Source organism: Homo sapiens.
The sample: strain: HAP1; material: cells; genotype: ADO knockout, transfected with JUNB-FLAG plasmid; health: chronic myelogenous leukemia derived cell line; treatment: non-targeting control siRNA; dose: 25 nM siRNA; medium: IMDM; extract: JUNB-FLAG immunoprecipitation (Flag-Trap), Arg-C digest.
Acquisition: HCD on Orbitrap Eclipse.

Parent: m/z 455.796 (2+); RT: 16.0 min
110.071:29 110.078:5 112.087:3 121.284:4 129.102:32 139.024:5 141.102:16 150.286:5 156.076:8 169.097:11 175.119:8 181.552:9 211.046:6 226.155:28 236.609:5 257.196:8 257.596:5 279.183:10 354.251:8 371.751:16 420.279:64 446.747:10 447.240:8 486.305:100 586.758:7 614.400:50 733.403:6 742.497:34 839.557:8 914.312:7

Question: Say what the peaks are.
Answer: 175.12 = y_1, 486.31 = y_4, 614.40 = y_5, 742.50 = y_6, 371.75 = y_6++, 839.56 = y_7, 420.28 = y_7++, 169.10 = b_2, 279.18 = b_3-H2O, 141.10 = a_2, 226.16 = internal PK, 257.20 = internal KK, 354.25 = internal PKK, 112.09 = immonium R-NH3

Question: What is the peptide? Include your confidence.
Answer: APKKPLTR 99%

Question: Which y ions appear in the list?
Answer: y1, y4, y5, y6 and y7.

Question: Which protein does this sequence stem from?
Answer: Lamina-associated polypeptide 2, isoforms beta/gamma (TMPO, P42167), residues 321 to 328.

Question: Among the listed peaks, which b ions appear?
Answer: b2.